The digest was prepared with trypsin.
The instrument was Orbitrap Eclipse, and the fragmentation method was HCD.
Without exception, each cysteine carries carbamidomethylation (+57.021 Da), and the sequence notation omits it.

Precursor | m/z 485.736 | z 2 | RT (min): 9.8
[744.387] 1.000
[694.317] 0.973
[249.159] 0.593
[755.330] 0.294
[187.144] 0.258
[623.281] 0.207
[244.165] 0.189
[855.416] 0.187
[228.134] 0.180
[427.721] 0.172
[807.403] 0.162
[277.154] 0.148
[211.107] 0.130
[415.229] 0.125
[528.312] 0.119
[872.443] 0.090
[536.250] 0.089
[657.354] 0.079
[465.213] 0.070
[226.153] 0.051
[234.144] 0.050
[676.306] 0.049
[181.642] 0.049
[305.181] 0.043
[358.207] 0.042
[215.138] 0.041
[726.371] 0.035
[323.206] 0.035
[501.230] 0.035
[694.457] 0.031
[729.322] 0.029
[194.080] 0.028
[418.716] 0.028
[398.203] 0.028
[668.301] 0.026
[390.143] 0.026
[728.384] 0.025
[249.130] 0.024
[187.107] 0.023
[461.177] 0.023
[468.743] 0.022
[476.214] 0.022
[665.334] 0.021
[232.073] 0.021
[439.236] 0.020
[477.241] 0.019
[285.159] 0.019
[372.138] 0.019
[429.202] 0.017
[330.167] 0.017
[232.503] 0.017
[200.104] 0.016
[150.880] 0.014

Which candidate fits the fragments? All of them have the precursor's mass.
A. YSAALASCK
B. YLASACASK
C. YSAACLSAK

YLASACASK, labeled B.

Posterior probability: 99%
Labelled peaks:
234.144: y2
249.159: a2
277.154: b2
305.181: y3
390.143: internal ASAC
465.213: y4
536.250: y5
623.281: y6
676.306: y7-H2O
694.317: y7
807.403: y8
Probable co-eluting peptide: VQSELGNPK/2 at m/z 486.26, with b2 228.134, y2 244.165, y3 358.207, y4 415.229, y5 528.312, y6 657.354, y7 744.387, y8 872.443